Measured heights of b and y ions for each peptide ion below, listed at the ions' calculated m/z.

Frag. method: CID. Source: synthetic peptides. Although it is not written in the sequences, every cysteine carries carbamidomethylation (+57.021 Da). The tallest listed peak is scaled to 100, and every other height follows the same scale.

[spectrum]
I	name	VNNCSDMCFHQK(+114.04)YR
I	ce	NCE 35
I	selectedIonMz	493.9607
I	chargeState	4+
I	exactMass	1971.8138
|m/z|intensità %|assegnazione|
|---:|---:|---:|
|169.595|1|y2++|
|175.119|1|y1|
|214.119|7|b2|
|282.484|2|y5+++|
|328.162|8|b3|
|331.507|3|y6+++|
|338.182|4|y2|
|354.693|2|y4++|
|384.850|8|y7+++|
|423.222|14|y5++|
|428.531|45|y8+++|
|466.873|39|y9+++|
|488.192|14|b4|
|496.757|1|y6++|
|545.887|2|b12+++|
|549.227|3|y11+++|
|575.224|5|b5|
|576.772|100|y7++|
|580.320|5|y3|
|587.241|34|y12+++|
|625.256|35|y13+++|
|642.292|59|y8++|
|690.251|30|b6|
|699.806|34|y9++|
|708.379|9|y4|
|743.322|11|y10++|
|821.292|2|b7|
|823.337|3|y11++|

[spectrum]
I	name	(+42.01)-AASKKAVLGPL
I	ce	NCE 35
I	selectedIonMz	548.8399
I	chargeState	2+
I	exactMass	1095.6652
|m/z|intensità %|assegnazione|
|---:|---:|---:|
|185.092|6|b2|
|229.155|81|y2|
|272.124|6|b3|
|286.176|52|y3|
|349.713|1|b7++|
|399.260|20|y4|
|400.219|6|b4|
|406.255|1|b8++|
|413.281|5|y8++|
|434.766|3|b9++|
|456.797|32|y9++|
|483.293|13|b10++|
|492.316|91|y10++|
|498.329|11|y5|
|528.314|15|b5|
|569.366|3|y6|
|599.351|10|b6|
|697.461|36|y7|
|698.420|88|b7|
|811.504|100|b8|
|825.556|17|y8|
|868.525|65|b9|
|912.588|12|y9|
|965.578|2|b10|
|983.625|2|y10|

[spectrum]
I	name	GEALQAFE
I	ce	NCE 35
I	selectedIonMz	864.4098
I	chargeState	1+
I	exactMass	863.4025
|m/z|intensità %|assegnazione|
|---:|---:|---:|
|258.108|6|b3|
|295.129|1|y2|
|366.166|1|y3|
|371.193|5|b4|
|494.225|14|y4|
|499.251|13|b5|
|570.288|50|b6|
|607.309|7|y5|
|678.346|6|y6|
|717.357|100|b7|

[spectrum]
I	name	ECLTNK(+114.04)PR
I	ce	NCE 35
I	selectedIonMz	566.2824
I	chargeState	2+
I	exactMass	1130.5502
|m/z|intensità %|assegnazione|
|---:|---:|---:|
|175.119|3|y1|
|272.172|100|y2|
|290.081|13|b2|
|365.204|3|y5++|
|403.165|9|b3|
|421.746|14|y6++|
|501.761|9|y7++|
|504.212|4|b4|
|514.310|41|y3|
|618.255|3|b5|
|628.353|44|y4|
|729.400|64|y5|
|842.484|57|y6|
|860.393|16|b6|

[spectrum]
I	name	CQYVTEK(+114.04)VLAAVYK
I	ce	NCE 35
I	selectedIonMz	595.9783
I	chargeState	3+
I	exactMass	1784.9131
|m/z|intensità %|assegnazione|
|---:|---:|---:|
|289.096|13|b2|
|310.176|15|y2|
|332.705|1|y6++|
|382.239|7|y7++|
|409.245|9|y3|
|452.160|20|b3|
|480.282|23|y4|
|503.308|43|y8++|
|512.232|25|b7++|
|551.319|85|y5|
|561.766|22|b8++|
|567.830|16|y9++|
|618.308|21|b9++|
|652.276|8|b5|
|653.827|10|b10++|
|664.403|100|y6|
|667.888|13|y11++|
|689.345|11|b11++|
|738.879|7|b12++|
|749.419|26|y12++|
|763.471|69|y7|
|781.319|20|b6|
|820.411|4|b13++|
|1005.609|5|y8|
|1023.456|3|b7|
|1122.525|2|b8|

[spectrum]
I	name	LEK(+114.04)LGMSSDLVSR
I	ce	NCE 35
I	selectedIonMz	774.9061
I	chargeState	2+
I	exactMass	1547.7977
|m/z|intensità %|assegnazione|
|---:|---:|---:|
|243.134|1|b2|
|262.151|7|y2|
|361.219|5|y3|
|382.201|2|y7++|
|474.303|11|y4|
|485.272|29|b3|
|589.330|13|y5|
|598.356|35|b4|
|653.843|64|y11++|
|655.377|8|b5|
|676.362|14|y6|
|718.364|19|y12++|
|763.394|24|y7|
|786.418|8|b6|
|873.450|6|b7|
|894.435|16|y8|
|951.456|100|y9|
|960.482|4|b8|
|1064.541|47|y10|
|1075.509|5|b9|
|1188.593|5|b10|
|1287.661|10|b11|
|1306.678|3|y11|
|1374.693|2|b12|

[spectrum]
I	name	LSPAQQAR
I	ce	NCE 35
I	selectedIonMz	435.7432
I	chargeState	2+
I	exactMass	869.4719
|m/z|intensità %|assegnazione|
|---:|---:|---:|
|201.123|4|b2|
|335.685|100|y6++|
|379.201|3|y7++|
|497.272|1|b5|
|502.273|1|y4|
|670.363|12|y6|

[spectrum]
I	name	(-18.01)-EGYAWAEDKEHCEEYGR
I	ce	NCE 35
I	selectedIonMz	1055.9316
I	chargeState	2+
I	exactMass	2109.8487
|m/z|intensità %|assegnazione|
|---:|---:|---:|
|332.124|10|b3|
|395.204|17|y3|
|403.161|15|b4|
|516.725|1|b9++|
|524.246|12|y4|
|589.241|46|b5|
|604.262|18|y9++|
|653.289|15|y5|
|660.278|30|b6|
|661.775|8|y10++|
|726.296|10|y11++|
|729.791|2|b12++|
|761.815|24|y12++|
|789.320|5|b7|
|794.312|3|b13++|
|813.320|46|y6|
|854.855|36|y13++|
|858.833|4|b14++|
|890.373|10|y14++|
|904.347|4|b8|
|940.365|5|b15++|
|950.378|100|y7|
|968.876|8|b16++|
|971.905|7|y15++|
|1000.416|2|y16++|
|1032.442|4|b9|
|1079.421|52|y8|
|1161.485|23|b10|
|1207.516|80|y9|
|1298.544|19|b11|
|1322.543|53|y10|
|1451.586|35|y11|
|1458.574|8|b12|
|1522.623|30|y12|
|1587.617|9|b13|
|1708.702|4|y13|
|1716.659|14|b14|
|1879.723|4|b15|
|1936.744|5|b16|

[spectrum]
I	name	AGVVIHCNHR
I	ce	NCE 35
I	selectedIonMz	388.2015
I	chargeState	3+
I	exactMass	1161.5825
|m/z|intensità %|assegnazione|
|---:|---:|---:|
|129.066|4|b2|
|228.134|10|b3|
|293.629|2|y4++|
|312.178|2|y2|
|327.203|4|b4|
|362.159|9|y5++|
|418.701|28|y6++|
|468.235|77|y7++|
|517.769|100|y8++|
|546.280|55|y9++|
|586.251|2|y4|

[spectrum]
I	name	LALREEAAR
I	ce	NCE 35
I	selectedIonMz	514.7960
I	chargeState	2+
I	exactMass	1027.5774
|m/z|intensità %|assegnazione|
|---:|---:|---:|
|175.119|42|y1|
|185.128|14|b2|
|246.156|5|y2|
|298.213|3|b3|
|317.193|74|y3|
|366.193|8|y6++|
|392.222|3|b7++|
|422.735|18|y7++|
|427.740|1|b8++|
|446.236|46|y4|
|454.314|24|b4|
|458.254|14|y8++|
|575.278|62|y5|
|583.356|31|b5|
|712.399|92|b6|
|783.436|36|b7|
|854.473|100|b8|

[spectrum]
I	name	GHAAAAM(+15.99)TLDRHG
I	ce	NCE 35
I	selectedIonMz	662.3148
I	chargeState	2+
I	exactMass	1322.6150
|m/z|intensità %|assegnazione|
|---:|---:|---:|
|195.088|19|b2|
|213.098|11|y2|
|266.125|43|b3|
|337.162|29|b4|
|369.199|63|y3|
|408.199|39|b5|
|458.719|4|y8++|
|478.219|1|b10++|
|479.236|47|b6|
|484.226|36|y4|
|494.237|1|y9++|
|529.756|1|y10++|
|556.269|44|b11++|
|565.275|100|y11++|
|597.310|24|y5|
|624.799|94|b12++|
|626.271|31|b7|
|633.804|20|y12++|
|698.358|34|y6|
|727.319|16|b8|
|840.403|14|b9|
|845.393|46|y7|
|916.431|73|y8|
|955.430|63|b10|
|987.468|54|y9|
|1058.505|64|y10|
|1111.531|41|b11|
|1129.542|57|y11|